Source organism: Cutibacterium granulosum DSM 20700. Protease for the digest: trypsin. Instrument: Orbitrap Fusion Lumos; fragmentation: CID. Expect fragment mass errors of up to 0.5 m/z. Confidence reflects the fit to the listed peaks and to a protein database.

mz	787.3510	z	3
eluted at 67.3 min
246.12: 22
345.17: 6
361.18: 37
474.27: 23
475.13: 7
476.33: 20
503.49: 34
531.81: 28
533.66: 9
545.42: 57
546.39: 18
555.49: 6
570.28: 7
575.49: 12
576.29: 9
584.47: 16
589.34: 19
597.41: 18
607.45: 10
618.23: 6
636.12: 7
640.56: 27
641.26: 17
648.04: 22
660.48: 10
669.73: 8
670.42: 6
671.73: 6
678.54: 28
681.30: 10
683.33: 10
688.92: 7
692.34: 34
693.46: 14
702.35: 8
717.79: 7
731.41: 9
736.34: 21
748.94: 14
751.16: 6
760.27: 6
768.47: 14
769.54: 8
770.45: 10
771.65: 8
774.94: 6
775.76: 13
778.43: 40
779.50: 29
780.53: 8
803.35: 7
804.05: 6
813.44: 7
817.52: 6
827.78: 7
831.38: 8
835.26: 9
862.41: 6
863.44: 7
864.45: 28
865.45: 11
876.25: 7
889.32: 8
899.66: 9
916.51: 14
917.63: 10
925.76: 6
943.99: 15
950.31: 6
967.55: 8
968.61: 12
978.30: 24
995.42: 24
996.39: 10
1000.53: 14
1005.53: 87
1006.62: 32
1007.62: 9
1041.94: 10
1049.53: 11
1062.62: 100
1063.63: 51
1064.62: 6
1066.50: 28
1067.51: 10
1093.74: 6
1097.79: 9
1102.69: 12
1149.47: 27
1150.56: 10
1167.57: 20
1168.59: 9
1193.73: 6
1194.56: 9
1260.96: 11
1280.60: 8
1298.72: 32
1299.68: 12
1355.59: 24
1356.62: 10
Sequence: WQEYEQMATMGPESFAIDAR (confidence 0.99)
Mods: none | Elemental formula: C103H150N26O34S2 | Calculated monoisotopic mass: 2359.0249 Da | Matched intensity: 62% | Backbone bonds with an ion: 13 of 19 | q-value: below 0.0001 | Observed mass: 2359.031 Da | Residues the ladder does not order: W1-E5, P12-S14
Fragment ions: 246.12 [y(2)]; 361.18 [y(3)]; 474.27 [y(4)]; 475.13 [y(4) 13C]; 503.49 [y(9)^2]; 531.81 [y(10)^2]; 545.42 [y(5)]; 546.39 [y(5) 13C]; 597.41 [y(11)^2]; 648.04 [y(12)^2]; 678.54 [b(11)^2]; 683.33 [y(13)^2]; 692.34 [y(6)]; 693.46 [y(6) 13C]; 717.79 [b(12)-H2O^2]; 736.34 [b(5)]; 748.94 [y(14)^2]; 804.05 [y(15)-H2O^2]; 864.45 [b(6)]; 865.45 [b(6) 13C]; 899.66 [b(15)-H2O^2]; 943.99 [b(16)^2]; 995.42 [b(7)]; 996.39 [b(7) 13C]; 1000.53 [b(17)^2]; 1005.53 [y(9)]; 1006.62 [y(9) 13C]; 1062.62 [y(10)]; 1063.63 [y(10) 13C]; 1066.50 [b(8)]; 1067.51 [b(8) 13C]; 1093.74 [b(19)^2]; 1149.47 [b(9)-H2O]; 1150.56 [b(9)-H2O 13C]; 1167.57 [b(9)]; 1168.59 [b(9) 13C]; 1193.73 [y(11)]; 1280.60 [b(10)-H2O]; 1298.72 [b(10)]; 1299.68 [b(10) 13C]; 1355.59 [b(11)]; 1356.62 [b(11) 13C]